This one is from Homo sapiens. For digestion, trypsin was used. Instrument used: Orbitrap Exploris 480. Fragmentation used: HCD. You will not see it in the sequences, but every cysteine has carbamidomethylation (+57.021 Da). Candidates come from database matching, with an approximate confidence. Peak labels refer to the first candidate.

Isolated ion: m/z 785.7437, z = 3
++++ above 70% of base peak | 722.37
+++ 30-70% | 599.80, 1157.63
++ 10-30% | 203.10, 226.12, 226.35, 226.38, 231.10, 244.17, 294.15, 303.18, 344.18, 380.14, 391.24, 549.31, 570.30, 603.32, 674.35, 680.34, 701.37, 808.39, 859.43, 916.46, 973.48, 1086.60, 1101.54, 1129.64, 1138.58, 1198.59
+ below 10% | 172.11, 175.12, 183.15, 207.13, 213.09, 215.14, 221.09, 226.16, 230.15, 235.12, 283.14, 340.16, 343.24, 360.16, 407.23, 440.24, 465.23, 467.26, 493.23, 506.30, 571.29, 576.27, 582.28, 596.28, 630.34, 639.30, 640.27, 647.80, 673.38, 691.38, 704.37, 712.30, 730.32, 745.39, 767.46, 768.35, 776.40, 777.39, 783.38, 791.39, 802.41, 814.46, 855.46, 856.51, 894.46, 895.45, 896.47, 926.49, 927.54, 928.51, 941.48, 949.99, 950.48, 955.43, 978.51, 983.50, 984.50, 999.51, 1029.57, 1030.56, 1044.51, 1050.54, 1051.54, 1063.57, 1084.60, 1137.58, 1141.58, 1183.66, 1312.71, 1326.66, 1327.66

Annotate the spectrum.
203.10: a2
213.09: b2-H2O
226.12: int. PGA
226.16: y2-H2O
231.10: b2
244.17: y2
283.14: int. GAPG
340.16: int. PGAGG
344.18: b3
360.16: int. PDF
391.24: y3
467.26: int. PGALGA
599.80: y14++
603.32: y5
673.38: b6-H2O
674.35: y6
691.38: b6
745.39: y7
802.41: y8
859.43: y9
916.46: y10
941.48: y22-NH3++
949.99: y22++
973.48: y11
1029.57: b10
1044.51: y12
1086.60: b11
1101.54: y13
1129.64: a12
1157.63: b12
1198.59: y14
1326.66: y16
1327.66: y16 M+1

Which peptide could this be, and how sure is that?
TELLPHPGALGAPGAGGGGAAPDFPK
Confidence: 99%

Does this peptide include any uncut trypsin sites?
No missed sites.

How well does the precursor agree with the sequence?
The error is +3.1 ppm relative to the theoretical m/z of 785.7412.

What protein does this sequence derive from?
Protein capicua homolog (CIC, Q96RK0), residues 716 to 741.